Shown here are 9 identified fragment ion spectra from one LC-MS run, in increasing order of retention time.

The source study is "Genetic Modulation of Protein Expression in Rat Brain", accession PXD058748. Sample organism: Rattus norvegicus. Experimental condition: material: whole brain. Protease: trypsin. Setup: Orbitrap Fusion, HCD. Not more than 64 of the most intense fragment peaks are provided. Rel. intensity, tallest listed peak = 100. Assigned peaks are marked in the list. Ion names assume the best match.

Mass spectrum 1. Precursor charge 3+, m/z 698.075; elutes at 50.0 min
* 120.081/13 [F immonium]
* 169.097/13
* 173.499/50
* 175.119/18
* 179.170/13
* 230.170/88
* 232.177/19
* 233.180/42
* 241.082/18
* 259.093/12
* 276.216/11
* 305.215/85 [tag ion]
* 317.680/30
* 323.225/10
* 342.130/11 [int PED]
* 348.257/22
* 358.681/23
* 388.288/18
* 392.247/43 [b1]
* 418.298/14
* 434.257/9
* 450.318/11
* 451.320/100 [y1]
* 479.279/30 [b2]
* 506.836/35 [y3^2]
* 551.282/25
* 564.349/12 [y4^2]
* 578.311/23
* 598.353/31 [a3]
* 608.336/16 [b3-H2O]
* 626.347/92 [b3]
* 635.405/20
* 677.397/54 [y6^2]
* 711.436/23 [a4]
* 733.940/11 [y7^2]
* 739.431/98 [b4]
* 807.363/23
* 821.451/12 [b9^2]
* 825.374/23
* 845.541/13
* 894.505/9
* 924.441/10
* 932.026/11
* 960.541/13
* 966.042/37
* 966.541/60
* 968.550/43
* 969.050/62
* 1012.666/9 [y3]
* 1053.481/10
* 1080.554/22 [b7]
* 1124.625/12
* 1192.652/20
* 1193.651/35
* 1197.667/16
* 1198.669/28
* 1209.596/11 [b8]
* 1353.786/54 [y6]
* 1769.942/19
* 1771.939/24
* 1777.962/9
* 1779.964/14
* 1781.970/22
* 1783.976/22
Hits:
- (tmtpro)-SSFLPEDEK(tmtpro)K(tmtpro), probability 99%
Bonds covered: 8 of 9

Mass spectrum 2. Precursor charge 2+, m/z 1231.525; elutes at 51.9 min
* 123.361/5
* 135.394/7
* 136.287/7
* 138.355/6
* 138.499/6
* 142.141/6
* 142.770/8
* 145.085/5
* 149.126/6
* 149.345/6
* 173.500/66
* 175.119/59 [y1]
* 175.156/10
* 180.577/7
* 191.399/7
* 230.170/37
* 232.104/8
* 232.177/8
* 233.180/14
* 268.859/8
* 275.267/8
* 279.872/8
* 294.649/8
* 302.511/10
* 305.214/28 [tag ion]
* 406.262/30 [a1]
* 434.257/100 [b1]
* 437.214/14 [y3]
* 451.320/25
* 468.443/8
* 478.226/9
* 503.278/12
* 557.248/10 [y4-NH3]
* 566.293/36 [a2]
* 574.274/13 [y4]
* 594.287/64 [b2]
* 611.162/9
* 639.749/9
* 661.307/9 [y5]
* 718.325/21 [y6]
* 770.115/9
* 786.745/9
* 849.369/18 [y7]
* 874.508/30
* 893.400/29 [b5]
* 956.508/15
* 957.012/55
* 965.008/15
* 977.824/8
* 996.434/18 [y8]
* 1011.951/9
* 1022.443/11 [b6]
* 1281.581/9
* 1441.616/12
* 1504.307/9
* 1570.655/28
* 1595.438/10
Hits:
- (tmtpro)-EC(cam)PSDEC(cam)GAGVFMGSHFDR, probability 99%
Bonds covered: 11 of 18

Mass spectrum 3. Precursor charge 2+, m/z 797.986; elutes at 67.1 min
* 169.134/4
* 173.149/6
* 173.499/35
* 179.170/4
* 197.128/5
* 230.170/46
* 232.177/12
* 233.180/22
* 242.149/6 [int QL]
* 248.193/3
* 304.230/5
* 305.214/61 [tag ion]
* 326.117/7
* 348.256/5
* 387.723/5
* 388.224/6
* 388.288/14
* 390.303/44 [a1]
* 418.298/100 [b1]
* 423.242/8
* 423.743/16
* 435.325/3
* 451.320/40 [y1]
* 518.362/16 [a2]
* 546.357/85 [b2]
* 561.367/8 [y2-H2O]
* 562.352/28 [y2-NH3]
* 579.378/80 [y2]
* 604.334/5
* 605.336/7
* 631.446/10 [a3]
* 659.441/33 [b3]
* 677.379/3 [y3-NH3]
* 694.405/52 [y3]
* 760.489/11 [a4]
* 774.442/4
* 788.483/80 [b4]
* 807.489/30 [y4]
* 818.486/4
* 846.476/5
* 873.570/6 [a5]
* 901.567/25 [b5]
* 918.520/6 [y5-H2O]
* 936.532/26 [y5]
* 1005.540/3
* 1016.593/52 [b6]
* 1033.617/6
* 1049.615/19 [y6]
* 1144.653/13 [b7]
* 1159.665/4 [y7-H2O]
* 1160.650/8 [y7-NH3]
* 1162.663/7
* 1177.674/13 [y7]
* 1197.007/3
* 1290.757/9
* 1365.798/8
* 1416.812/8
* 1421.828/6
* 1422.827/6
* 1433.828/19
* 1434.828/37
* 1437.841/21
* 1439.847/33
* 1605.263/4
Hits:
- (tmtpro)-LQLEIDQK(tmtpro), probability 99%
Bonds covered: 7 of 7

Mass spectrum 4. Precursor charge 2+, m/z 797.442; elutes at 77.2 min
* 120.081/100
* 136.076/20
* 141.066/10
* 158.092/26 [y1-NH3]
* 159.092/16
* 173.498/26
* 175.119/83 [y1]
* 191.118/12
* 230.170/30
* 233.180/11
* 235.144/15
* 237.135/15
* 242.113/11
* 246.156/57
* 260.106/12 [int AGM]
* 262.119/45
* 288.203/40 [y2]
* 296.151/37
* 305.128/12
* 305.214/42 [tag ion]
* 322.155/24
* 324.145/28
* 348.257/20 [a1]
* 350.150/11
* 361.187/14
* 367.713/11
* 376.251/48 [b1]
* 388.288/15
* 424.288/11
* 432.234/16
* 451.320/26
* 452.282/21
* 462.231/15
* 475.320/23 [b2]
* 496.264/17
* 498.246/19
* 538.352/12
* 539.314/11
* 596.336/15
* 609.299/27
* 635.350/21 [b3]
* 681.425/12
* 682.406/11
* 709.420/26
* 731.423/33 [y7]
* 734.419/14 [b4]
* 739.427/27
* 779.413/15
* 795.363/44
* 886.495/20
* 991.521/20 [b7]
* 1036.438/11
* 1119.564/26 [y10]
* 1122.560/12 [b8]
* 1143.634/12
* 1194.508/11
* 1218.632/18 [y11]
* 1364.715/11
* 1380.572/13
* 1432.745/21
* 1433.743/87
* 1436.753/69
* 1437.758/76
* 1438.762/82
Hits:
- (tmtpro)-AVC(cam)VEAGMIALR, probability 99%
Bonds covered: 9 of 11

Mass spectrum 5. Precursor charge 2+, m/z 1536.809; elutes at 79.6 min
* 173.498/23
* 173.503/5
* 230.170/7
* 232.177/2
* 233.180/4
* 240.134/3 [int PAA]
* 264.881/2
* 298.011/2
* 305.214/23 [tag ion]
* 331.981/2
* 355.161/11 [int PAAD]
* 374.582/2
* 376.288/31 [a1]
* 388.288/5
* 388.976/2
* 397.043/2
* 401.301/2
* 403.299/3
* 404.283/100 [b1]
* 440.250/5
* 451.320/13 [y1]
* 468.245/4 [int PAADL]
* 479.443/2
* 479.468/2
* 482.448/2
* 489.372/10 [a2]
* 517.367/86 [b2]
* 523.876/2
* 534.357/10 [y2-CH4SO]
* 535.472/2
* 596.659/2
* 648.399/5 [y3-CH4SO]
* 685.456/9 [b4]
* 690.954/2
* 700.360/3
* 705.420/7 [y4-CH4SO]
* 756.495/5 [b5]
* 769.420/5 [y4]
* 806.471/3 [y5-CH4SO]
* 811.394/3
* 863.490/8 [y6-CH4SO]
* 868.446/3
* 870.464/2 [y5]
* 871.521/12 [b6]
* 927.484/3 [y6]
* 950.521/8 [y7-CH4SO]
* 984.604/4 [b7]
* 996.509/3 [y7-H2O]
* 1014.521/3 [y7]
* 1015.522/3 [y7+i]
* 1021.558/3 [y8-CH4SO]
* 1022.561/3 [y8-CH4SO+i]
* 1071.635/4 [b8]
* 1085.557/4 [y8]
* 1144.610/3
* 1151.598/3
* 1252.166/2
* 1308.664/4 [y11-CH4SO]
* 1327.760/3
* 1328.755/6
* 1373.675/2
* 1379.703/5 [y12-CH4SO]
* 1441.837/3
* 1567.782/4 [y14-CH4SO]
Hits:
- (tmtpro)-VIPAADLSEQISTAGTEASGTGNM(ox)K(tmtpro), probability 95%
Bonds covered: 13 of 24

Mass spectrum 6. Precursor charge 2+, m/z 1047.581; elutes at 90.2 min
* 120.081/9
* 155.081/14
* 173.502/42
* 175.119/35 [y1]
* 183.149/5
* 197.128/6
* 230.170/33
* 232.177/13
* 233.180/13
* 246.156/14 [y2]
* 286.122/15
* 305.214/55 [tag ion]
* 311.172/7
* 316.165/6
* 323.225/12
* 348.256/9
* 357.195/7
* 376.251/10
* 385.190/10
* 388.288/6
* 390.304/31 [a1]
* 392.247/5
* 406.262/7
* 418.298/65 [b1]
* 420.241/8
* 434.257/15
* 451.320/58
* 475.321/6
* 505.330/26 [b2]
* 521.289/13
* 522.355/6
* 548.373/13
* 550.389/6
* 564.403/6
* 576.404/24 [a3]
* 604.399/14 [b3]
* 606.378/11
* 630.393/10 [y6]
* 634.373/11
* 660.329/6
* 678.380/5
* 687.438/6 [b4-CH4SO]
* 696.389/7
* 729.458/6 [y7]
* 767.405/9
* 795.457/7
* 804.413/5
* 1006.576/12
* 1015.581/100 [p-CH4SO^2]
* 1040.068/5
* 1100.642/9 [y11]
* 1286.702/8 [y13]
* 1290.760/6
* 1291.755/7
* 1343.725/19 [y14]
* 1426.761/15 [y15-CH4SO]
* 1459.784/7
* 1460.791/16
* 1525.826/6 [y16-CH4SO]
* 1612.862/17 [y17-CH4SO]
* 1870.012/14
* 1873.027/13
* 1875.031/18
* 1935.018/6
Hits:
- (tmtpro)-ISVM(ox)GGEQAATVLATVAR, probability 99%
Bonds covered: 10 of 17

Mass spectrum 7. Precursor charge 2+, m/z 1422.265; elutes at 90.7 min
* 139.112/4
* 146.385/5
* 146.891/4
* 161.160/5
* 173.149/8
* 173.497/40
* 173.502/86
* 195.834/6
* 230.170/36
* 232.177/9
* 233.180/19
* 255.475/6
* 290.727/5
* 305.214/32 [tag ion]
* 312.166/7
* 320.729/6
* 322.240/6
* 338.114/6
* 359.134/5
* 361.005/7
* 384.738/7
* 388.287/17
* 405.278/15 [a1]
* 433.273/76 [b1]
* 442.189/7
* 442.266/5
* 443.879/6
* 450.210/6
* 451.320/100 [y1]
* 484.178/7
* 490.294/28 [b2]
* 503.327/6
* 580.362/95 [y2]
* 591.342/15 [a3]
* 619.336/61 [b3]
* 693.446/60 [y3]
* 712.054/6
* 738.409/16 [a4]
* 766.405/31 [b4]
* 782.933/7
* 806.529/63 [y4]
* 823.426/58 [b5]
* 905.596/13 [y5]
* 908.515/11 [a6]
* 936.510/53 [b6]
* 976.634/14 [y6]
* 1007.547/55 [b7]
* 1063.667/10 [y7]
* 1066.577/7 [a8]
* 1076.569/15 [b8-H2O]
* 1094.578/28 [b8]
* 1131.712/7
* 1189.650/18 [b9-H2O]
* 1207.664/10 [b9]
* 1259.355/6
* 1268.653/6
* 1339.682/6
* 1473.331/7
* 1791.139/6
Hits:
- (tmtpro)-QGEFGLASIC(cam)NGGGGASAVLIEK(tmtpro), probability 99%
Bonds covered: 16 of 22

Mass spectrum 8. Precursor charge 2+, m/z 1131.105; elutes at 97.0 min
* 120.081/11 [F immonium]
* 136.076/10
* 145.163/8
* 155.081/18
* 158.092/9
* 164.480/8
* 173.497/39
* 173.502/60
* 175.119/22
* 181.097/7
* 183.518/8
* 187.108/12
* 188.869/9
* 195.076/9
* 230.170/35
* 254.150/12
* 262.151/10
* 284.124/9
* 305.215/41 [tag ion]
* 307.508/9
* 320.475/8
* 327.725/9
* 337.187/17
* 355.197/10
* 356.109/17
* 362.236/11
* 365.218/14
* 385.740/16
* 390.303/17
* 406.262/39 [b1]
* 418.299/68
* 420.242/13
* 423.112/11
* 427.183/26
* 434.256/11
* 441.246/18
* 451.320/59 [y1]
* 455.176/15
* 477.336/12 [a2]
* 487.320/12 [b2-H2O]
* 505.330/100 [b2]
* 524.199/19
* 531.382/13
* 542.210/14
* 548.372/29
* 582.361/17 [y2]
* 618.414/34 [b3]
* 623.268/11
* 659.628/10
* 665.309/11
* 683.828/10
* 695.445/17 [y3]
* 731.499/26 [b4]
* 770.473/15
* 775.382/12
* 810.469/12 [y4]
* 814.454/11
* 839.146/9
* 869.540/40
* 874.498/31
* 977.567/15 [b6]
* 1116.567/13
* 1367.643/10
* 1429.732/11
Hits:
- (tmtpro)-TVILMDPFDDDLMK(tmtpro), probability 98%
Bonds covered: 9 of 13

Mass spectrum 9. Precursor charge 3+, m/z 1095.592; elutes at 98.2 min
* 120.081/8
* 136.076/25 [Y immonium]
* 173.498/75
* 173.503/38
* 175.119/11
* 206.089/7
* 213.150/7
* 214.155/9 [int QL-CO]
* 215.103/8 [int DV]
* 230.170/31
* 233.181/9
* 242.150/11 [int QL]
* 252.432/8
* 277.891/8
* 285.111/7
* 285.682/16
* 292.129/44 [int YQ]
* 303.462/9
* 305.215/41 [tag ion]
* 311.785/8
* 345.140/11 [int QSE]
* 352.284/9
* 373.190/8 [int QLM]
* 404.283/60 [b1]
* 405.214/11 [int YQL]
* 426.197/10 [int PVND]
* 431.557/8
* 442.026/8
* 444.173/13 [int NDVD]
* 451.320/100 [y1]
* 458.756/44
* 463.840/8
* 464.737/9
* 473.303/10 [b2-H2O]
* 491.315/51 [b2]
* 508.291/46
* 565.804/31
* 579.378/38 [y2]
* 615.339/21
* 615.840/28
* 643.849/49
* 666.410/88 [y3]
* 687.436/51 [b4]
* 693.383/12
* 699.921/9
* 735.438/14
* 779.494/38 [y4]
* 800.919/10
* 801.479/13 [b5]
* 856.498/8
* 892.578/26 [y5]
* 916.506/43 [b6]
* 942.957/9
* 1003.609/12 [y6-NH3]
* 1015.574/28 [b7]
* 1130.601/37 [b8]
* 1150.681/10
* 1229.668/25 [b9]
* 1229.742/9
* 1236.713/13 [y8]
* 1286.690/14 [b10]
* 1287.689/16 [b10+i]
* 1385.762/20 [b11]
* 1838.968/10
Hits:
- (tmtpro)-VSPVNDVDVGVYQLMQSEQLLSQK(tmtpro), probability 99%
Bonds covered: 16 of 23